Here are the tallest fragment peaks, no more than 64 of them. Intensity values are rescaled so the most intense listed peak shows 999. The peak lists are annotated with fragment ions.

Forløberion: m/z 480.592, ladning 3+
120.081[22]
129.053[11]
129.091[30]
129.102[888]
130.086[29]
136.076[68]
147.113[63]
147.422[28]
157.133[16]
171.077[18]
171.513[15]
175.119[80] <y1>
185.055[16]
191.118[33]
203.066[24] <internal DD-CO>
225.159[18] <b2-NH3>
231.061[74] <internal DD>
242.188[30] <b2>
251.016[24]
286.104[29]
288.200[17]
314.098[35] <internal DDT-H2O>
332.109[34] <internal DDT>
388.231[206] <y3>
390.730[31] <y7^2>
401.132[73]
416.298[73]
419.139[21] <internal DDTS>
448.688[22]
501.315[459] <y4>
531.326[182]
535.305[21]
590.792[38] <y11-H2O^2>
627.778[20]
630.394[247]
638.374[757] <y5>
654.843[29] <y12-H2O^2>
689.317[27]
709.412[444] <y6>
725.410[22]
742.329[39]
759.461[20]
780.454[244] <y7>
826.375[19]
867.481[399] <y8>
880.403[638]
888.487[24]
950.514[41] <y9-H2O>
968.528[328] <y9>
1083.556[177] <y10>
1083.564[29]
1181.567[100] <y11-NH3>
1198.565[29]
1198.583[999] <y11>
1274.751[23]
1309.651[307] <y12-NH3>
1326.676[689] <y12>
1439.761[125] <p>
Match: LKDDTSAAHINVR, 0.99
Modified residues: none
Calculated monoisotopic mass: 1438.7528 Da
Explained intensity: 67%
Backbone bonds with an ion: 11 of 12
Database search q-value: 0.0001
Precursor neutral mass: 1438.754 Da
Order not shown by the fragments: N11-V12

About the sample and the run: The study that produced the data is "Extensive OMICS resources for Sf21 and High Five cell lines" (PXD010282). Species listed for the study: Spodoptera frugiperda and Trichoplusia ni. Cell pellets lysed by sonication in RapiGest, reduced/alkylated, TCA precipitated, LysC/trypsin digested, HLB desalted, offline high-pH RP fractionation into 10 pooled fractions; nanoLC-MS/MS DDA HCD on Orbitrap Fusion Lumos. Conditions of this sample: strain: High Five; material: cells; extract: tryptic peptides, high pH reversed-phase prefractionated; method: MaxQuant Andromeda peak list, HCD FTMS. Protein cleavage by trypsin. Fragment peaks have been charge-reduced to 1+ wherever their charge could be determined.